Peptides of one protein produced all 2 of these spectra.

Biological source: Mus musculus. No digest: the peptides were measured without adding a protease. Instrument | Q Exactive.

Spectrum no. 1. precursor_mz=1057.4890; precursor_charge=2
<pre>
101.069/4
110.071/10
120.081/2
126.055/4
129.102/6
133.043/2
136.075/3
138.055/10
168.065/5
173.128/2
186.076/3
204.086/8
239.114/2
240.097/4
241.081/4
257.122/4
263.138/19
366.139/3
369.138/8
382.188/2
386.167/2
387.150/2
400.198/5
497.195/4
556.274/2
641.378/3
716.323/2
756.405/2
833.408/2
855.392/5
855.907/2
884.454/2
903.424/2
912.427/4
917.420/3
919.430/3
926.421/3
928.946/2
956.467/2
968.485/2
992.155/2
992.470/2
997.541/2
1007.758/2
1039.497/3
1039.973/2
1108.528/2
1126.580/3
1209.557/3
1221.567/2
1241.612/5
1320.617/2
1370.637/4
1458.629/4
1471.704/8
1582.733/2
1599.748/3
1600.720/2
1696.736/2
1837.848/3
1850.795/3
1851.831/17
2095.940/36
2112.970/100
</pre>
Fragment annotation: y2 +PF at 263.138; y3 +H at 400.198; y5 +KI at 641.378; y6 +D at 756.405; y7 +Q at 884.454; y8 +L at 997.541; y9 +E at 1126.580; y10 +D at 1241.612; y11 +E at 1370.637; y12 +T at 1471.704; y13 +Q at 1599.748; b3 +EEQ at 387.150; b15 at 1851.831; b15++ at 926.421; y3-H2O at 382.188; y13-NH3 at 1582.733; y14-NH3++ at 855.907; y15-H2O at 1837.848; y15-H2O++ at 919.430; b2-H2O at 241.081; b3-H2O at 369.138; b4-H2O at 497.195; b14-H2O at 1696.736; b15-H2O++ at 917.420; int EQQ at 386.167; imm Q at 101.069; imm H at 110.071; imm F at 120.081
Peptide call: EEQQQTEDELQDKIHPF
Match confidence: firm, 99%
Could also be: n/a

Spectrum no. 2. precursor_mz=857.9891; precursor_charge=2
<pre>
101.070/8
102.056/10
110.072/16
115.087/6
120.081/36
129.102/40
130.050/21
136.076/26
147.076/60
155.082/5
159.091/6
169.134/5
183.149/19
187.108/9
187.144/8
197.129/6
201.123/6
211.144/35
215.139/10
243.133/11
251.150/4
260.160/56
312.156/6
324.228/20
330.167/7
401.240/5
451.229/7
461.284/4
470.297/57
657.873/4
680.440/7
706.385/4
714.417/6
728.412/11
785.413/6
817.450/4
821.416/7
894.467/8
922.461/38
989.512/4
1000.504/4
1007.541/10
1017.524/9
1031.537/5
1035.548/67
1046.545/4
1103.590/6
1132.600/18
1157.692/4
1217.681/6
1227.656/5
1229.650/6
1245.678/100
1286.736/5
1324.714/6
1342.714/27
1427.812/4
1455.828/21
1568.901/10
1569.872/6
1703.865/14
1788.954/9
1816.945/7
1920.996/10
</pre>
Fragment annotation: y1 +Q at 147.076; y2 +L at 260.160; y4 +PL at 470.297; y6 +PL at 680.440; y10 at 1157.692; y11 +E at 1286.736; b2 +LT at 215.139; b3 +D at 330.167; b7 at 785.413; b8 +H at 922.461; b9 +L at 1035.548; b10 +P at 1132.600; b11 +L at 1245.678; b13 +PL at 1455.828; b13++ at 728.412; b14 +L at 1568.901; y1-NH3 at 130.050; y2-NH3 at 243.133; b2-H2O at 197.129; b3-H2O at 312.156; b9-H2O at 1017.524; b12-H2O at 1324.714; a2 at 187.144; a8 at 894.467; a11 at 1217.681; int LP-CO at 183.149; int LP at 211.144; int LH at 251.150; int LPL at 324.228; int LHLP at 461.284; imm Q at 101.070; imm E at 102.056; imm H at 110.072
Peptide call: LTDVENLHLPLPLLQ
Match confidence: firm, 99%
Could also be: n/a

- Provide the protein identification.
  Beta-casein (CSN2, P02666, Bos taurus).

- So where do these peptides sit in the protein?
  EEQQQTEDELQDKIHPF (51-67), LTDVENLHLPLPLLQ (142-156).

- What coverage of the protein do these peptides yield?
  32 of the 224 residues, or 14%.